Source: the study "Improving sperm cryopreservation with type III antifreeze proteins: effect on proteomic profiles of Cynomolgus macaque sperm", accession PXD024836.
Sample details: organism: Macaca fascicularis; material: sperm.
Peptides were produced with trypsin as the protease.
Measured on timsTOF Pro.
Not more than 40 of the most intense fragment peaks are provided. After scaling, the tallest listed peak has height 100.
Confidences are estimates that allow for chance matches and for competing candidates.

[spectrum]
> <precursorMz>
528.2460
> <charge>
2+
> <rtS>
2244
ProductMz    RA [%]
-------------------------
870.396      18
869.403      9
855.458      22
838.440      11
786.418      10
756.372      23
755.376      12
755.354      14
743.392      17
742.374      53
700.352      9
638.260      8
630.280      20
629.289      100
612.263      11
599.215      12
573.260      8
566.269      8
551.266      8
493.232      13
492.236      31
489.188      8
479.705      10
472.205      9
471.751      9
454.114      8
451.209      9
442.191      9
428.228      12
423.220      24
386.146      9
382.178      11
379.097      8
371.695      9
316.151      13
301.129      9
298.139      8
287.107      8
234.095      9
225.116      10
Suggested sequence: WNFGQFEK
Confidence in the match: 0.45
Other possibilities: anything else (0.55)
Assignments: 423.220 = y3 +FEK, 755.376 = y6 +FGQ, 869.403 = y7 +N, 301.129 = b2 +WN